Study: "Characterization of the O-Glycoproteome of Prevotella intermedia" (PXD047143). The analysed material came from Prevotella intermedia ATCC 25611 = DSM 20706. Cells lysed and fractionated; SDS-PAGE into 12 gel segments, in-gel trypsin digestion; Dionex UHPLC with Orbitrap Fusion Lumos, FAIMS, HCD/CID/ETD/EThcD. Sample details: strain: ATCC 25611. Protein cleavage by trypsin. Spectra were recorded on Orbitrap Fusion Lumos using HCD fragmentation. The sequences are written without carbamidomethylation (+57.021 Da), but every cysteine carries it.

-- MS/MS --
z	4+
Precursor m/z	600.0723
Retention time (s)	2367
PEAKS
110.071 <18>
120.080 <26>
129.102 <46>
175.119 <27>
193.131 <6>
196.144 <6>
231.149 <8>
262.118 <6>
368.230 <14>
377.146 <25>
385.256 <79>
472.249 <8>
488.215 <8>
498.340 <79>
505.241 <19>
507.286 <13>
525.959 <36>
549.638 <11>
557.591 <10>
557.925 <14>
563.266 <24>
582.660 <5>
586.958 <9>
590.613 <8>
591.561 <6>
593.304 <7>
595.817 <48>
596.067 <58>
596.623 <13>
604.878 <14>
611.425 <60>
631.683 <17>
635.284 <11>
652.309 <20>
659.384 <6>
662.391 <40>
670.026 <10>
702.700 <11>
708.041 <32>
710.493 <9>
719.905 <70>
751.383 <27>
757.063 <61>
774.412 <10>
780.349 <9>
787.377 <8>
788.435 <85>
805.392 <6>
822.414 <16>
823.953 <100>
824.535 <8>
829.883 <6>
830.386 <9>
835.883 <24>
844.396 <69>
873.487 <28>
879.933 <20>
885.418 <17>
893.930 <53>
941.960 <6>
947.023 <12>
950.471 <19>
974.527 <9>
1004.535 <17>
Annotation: 175.119 -> y1 +R | 385.256 -> y3 +PL | 193.131 -> y3^2+ | 498.340 -> y4 +L | 611.425 -> y5 +I | 710.493 -> y6 +V | 824.535 -> y7 +N | 604.878 -> y10^2+ +RVE | 662.391 -> y11^2+ +D | 719.905 -> y12^2+ +D | 788.435 -> y13^2+ +H | 525.959 -> y13^3+ | 823.953 -> y14^2+ +A | 549.638 -> y14^3+ | 873.487 -> y15^2+ +V | 582.660 -> y15^3+ | 947.023 -> y16^2+ +F | 631.683 -> y16^3+ | 1004.535 -> y17^2+ +D | 670.026 -> y17^3+ | 708.041 -> y18^3+ +N | 757.063 -> y19^3+ +F | 505.241 -> b4 | 652.309 -> b5 +F | 751.383 -> b6 +V | 822.414 -> b7 +A | 787.377 -> b13^2+ | 844.396 -> b14^2+ +N | 563.266 -> b14^3+ | 893.930 -> b15^2+ +V | 950.471 -> b16^2+ +I | 368.230 -> y3-NH3 | 488.215 -> b4-NH3 | 635.284 -> b5-NH3 | 805.392 -> b7-NH3 | 835.883 -> b14-NH3^2+ | 885.418 -> b15-NH3^2+ | 941.960 -> b16-NH3^2+ | 595.817 -> prec-NH3^4+ | 262.118 -> int(FN) | 377.146 -> int(FND) | 110.071 -> imm(H) | 120.080 -> imm(F) | 596.067 -> prec-NH3^4+ M+1
Putative IDs:
* KFNDFVAHDDRVENVILPLR - 0.99
Monoisotopic mass: 2396.2601 Da | Precursor mass error: +0.0 ppm | Backbone bonds with an ion: 16 of 19 | Stretches of unproven order: R11-E13, P18-L19